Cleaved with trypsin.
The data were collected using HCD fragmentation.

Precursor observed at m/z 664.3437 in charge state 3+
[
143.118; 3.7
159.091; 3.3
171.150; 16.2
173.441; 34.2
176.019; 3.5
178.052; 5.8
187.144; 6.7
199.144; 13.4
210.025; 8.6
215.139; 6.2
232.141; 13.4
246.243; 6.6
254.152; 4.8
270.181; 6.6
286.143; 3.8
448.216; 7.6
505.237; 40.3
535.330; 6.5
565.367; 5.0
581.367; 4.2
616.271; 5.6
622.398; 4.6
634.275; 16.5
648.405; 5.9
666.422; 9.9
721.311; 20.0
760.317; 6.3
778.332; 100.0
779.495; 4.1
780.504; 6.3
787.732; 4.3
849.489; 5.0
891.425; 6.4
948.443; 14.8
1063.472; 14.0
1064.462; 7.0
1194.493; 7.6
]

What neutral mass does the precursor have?
Mass (neutral) 1990.009 Da, computed as (m/z − 1.00728) × 3.

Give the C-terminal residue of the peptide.
Residue: arginine (R).

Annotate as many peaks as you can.
232.141 [y_2 +GR], 448.216 [y_4 +SE], 505.237 [y_5 +G], 634.275 [y_6 +E], 721.311 [y_7 +S], 778.332 [y_8 +G], 891.425 [y_9 +I], 948.443 [y_10 +G], 1063.472 [y_11 +D], 1194.493 [y_12 +M], 199.144 [b_2 +VV], 270.181 [b_3 +A], 616.271 [y_6-18], 760.317 [y_8-18], 565.367 [b_6-18], 666.422 [b_7-18], 779.495 [b_8-18], 171.150 [a_2], 187.144 [internal LT-28], 215.139 [internal LT]

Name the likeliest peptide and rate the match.
VVASLLTLMDGIGSEGSEGR
Estimated probability: 99%

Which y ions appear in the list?
y2, y4, y5, y6, y7, y8, y9, y10, y11 and y12.

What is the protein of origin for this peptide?
ATPase family gene 2 protein homolog A (Afg2a, Q3UMC0), residues 473 to 492.

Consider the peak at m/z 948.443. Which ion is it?
m/z 948.443 represents y_10, namely the last 10 residues (GIGSEGSEGR), charge 1+.